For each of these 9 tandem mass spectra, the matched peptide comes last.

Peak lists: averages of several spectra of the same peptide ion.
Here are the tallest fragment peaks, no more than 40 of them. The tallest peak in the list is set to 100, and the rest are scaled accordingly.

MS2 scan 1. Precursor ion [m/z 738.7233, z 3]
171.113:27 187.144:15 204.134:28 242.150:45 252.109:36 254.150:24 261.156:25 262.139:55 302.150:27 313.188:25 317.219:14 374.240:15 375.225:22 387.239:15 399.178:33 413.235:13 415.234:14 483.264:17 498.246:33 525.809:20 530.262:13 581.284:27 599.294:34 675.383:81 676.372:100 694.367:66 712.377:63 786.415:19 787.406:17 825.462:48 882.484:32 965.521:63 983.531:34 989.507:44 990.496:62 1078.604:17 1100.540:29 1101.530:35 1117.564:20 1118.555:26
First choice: NHFVTILGTIQGEQPGFIN[+0.9840]K 99%
Formula: C101H156N26O30
Peak assignments: 171.113 internal LG, 242.150 internal IQ, 252.109 b2, 261.156 internal FI, 262.139 y2, 302.150 internal PGF, 375.225 y3, 399.178 b3, 413.235 b7²⁺, 415.234 internal PGFI, 483.264 b9-H2O²⁺, 498.246 b4, 530.262 internal PGFIN[+0.9840], 581.284 b5-H2O, 599.294 b5, 676.372 y6, 694.367 b6-H2O, 712.377 b6, 787.406 y7-NH3, 825.462 b7, 882.484 b8, 965.521 b9-H2O, 983.531 b9, 990.496 y9, 1078.604 b10-H2O, 1100.540 y10-H2O, 1101.530 y10-NH3, 1118.555 y10

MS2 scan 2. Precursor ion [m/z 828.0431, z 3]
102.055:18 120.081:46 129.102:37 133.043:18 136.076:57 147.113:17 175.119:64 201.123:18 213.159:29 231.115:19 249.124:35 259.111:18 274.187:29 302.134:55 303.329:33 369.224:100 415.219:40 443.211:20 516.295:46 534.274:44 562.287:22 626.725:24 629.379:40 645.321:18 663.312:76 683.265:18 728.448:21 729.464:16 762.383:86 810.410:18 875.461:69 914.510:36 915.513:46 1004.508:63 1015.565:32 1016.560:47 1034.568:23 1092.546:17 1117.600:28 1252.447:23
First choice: NKC[+57.0215]DM[+15.9949]VDDEELLELVEMEVR 90%
Formula: C101H168N26O40S3
Peak assignments: 102.055 imm(E), 133.043 imm(C(cam)), 175.119 y1, 274.187 y2, 534.274 y4, 626.725 b10²⁺, 663.312 y5, 683.265 b11²⁺, 762.383 y6, 875.461 y7, 1004.508 y8, 1117.600 y9, 1252.447 b10

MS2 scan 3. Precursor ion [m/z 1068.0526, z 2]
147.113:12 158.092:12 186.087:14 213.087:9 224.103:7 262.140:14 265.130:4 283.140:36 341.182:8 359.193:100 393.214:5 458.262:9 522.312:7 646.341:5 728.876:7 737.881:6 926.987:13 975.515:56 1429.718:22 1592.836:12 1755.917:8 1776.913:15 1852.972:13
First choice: NAPPPTKPVETQTQSTVPDK 90%
Formula: C92H151N25O33
Peak assignments: 147.113 y1, 158.092 a2, 186.087 b2, 213.087 internal PD, 262.140 y2, 265.130 b3-H2O, 283.140 b3, 341.182 y3-H2O, 359.193 y3, 393.214 internal PPPT, 458.262 y4, 646.341 y6, 926.987 y17²⁺, 975.515 y18²⁺, 1429.718 y13, 1755.917 y16, 1776.913 b17, 1852.972 y17

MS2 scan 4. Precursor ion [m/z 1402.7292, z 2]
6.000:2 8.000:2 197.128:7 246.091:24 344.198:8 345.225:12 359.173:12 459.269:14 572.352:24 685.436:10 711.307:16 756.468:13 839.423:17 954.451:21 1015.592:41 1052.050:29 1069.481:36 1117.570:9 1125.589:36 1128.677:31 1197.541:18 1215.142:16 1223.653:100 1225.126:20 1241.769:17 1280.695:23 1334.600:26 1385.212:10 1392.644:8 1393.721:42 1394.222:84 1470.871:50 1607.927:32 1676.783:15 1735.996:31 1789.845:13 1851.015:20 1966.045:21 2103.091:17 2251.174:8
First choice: MNIPVFHDDQHGTAIISTAAILNGLR 99%
Formula: C123H198N36O37S
Peak assignments: 197.128 internal PV, 246.091 b2, 344.198 internal PVF, 345.225 y3, 359.173 b3, 459.269 y4, 572.352 y5, 685.436 y6, 711.307 internal PVFHDD, 756.468 y7, 839.423 b7, 954.451 b8, 1015.592 y10, 1052.050 y20²⁺, 1069.481 b9, 1125.589 y21²⁺, 1128.677 y11, 1197.541 b10, 1215.142 y23-NH3²⁺, 1223.653 y23²⁺, 1241.769 y12, 1334.600 b11, 1393.721 p-H2O²⁺, 1394.222 p-NH3²⁺, 1470.871 y15, 1607.927 y16, 1676.783 b15, 1735.996 y17, 1851.015 y18, 1966.045 y19, 2103.091 y20

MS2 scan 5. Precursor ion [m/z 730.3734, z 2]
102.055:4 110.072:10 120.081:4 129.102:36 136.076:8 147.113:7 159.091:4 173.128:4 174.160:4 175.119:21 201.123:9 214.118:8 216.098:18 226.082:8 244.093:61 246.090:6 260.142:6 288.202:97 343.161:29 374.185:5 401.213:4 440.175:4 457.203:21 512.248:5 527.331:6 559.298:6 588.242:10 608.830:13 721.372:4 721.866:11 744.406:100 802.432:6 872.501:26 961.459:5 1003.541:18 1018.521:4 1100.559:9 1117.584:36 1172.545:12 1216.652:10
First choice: NEVNMKPIMDLR 99%
Formula: C61H106N18O19S2
Peak assignments: 102.055 imm(E), 175.119 y1, 214.118 internal VN, 216.098 a2, 226.082 b2-H2O, 244.093 b2, 246.090 internal NM, 260.142 internal MK, 288.202 y2, 343.161 b3, 374.185 internal NMK, 440.175 b4-NH3, 457.203 b4, 559.298 y9²⁺, 588.242 b5, 608.830 y10²⁺, 721.372 p-H2O²⁺, 721.866 p-NH3²⁺, 744.406 y6, 872.501 y7, 1003.541 y8, 1100.559 y9-NH3, 1117.584 y9, 1172.545 b10, 1216.652 y10

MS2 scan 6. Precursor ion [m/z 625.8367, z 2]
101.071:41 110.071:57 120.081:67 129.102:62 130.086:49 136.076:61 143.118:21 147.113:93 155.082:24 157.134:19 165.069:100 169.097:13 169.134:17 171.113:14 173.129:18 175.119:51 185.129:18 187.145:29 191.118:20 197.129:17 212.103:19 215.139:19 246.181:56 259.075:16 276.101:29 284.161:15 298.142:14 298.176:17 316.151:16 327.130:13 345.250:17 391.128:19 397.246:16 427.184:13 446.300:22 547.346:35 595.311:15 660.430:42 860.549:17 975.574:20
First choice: M[+15.9949]QDSILTTVVK 99%
Formula: C53H95N13O19S
Peak assignments: 101.071 imm(Q), 129.102 y1-H2O, 130.086 y1-NH3, 147.113 y1, 212.103 b2-CH4SO, 246.181 y2, 259.075 b2-NH3, 276.101 b2, 298.142 internal DSI-H2O, 316.151 internal DSI, 327.130 b3-CH4SO, 345.250 y3, 391.128 b3, 446.300 y4, 547.346 y5, 660.430 y6, 860.549 y8, 975.574 y9

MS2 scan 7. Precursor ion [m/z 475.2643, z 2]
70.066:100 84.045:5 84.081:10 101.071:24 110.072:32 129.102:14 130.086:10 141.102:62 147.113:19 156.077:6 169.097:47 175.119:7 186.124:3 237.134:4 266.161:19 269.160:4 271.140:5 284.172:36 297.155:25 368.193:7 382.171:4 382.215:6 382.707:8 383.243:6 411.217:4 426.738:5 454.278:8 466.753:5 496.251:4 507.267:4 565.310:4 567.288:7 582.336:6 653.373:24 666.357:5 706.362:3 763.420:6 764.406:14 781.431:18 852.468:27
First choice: PAQAQAVHK 99%
Formula: C41H68N14O12
Peak assignments: 70.066 imm(P), 84.045 imm(Q-NH3), 84.081 imm(K-NH3), 101.071 imm(Q), 110.072 imm(H), 129.102 y1-H2O, 130.086 y1-NH3, 141.102 a2, 147.113 y1, 169.097 b2, 237.134 internal VH, 266.161 y2-H2O, 269.160 a3, 271.140 internal AQA, 284.172 y2, 297.155 b3, 368.193 b4, 382.707 y7-NH3²⁺, 383.243 y3, 426.738 y8²⁺, 454.278 y4, 466.753 p-NH3²⁺, 496.251 b5, 565.310 y5-NH3, 567.288 b6, 582.336 y5, 653.373 y6, 666.357 b7, 764.406 y7-NH3, 781.431 y7, 852.468 y8

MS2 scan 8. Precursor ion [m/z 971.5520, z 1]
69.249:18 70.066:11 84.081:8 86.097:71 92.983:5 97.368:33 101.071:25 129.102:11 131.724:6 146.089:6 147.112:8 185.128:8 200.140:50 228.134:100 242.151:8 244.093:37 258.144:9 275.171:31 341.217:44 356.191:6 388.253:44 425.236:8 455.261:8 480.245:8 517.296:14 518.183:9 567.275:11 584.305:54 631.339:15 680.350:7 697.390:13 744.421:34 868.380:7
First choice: NILNELQK 99%
Formula: C42H74N12O14
Peak assignments: 84.081 imm(K-NH3), 86.097 imm(L/I), 101.071 imm(Q), 129.102 y1-H2O, 147.112 y1, 200.140 a2, 228.134 b2, 242.151 internal LQ, 244.093 internal NE, 275.171 y2, 341.217 b3, 388.253 y3, 455.261 b4, 517.296 y4, 567.275 b5-NH3, 584.305 b5, 631.339 y5, 680.350 b6-NH3, 697.390 b6, 744.421 y6

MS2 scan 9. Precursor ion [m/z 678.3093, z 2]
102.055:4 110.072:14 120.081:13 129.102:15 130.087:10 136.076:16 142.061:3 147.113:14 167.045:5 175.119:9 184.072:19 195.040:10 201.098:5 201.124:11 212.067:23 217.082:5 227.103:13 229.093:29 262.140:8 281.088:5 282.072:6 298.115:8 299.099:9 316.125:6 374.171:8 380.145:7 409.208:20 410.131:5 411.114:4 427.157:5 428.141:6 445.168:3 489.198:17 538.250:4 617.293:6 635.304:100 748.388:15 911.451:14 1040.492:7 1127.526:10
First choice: NNSEYIPEFDK 99%
Formula: C60H86N14O22
Peak assignments: 102.055 imm(E), 120.081 imm(F), 129.102 y1-H2O, 130.087 y1-NH3, 136.076 imm(Y), 147.113 y1, 201.098 a2, 212.067 b2-NH3, 217.082 internal SE, 227.103 internal PE, 229.093 b2, 262.140 y2, 298.115 b3-H2O, 299.099 b3-NH3, 316.125 b3, 374.171 internal PEF, 380.145 internal SEY, 409.208 y3, 427.157 b4-H2O, 428.141 b4-NH3, 445.168 b4, 489.198 internal PEFD, 538.250 y4, 617.293 y5-H2O, 635.304 y5, 748.388 y6, 911.451 y7, 1040.492 y8, 1127.526 y9

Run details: This one is from Escherichia coli. Precursor fragmentation: HCD.